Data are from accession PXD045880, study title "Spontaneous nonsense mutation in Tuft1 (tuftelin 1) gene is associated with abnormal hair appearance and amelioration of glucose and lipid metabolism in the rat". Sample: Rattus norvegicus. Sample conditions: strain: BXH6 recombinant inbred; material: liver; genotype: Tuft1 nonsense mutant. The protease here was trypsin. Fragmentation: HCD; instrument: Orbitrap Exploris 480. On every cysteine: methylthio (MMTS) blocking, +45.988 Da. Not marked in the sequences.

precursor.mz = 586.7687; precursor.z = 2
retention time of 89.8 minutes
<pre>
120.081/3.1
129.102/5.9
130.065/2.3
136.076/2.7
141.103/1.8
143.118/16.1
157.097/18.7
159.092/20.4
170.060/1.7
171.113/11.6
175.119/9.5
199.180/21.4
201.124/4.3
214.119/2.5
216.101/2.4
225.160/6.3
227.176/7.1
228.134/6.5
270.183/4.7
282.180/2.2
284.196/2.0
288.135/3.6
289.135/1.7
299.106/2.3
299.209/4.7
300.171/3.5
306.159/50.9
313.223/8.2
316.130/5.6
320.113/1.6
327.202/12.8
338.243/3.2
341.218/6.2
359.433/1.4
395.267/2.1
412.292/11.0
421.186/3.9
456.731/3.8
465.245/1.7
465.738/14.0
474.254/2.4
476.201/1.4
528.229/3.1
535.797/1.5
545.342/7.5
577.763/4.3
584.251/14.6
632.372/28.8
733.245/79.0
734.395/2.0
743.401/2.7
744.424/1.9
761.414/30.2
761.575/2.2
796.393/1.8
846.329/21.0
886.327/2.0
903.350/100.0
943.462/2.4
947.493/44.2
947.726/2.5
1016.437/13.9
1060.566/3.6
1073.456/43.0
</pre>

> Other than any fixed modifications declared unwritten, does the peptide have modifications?
The answer is no.

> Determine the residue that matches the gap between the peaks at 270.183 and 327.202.
The difference is 57.019, which corresponds to glycine (G), residue mass 57.021.

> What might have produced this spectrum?
VGLGICYDMR
Probability: 99%

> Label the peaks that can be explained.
{"y1": 175.119, "y2": 306.159, "y3": 421.186, "y4": 584.251, "y5": 733.245, "y6": 846.329, "y7": 903.350, "y8": 1016.437, "y9": 1073.456, "b2": 157.097, "b3": 270.183, "b4": 327.202, "y2-NH3": 289.135, "y7-NH3": 886.327, "y9-H2O++": 528.229, "a2": 129.102, "a4": 299.209, "parent-H2O++": 577.763, "int(GL-CO)": 143.118, "int(GL)": 171.113, "int(GLG)": 228.134, "int(LGI)": 284.196, "int(GLGI)": 341.218, "immonium Y": 136.076}
Probable co-eluting peptide: LLWESGSLLR, 2+, precursor 587.34. Ions: b2 227.176, y5 545.342, y6 632.372, y7 761.414, y8 947.493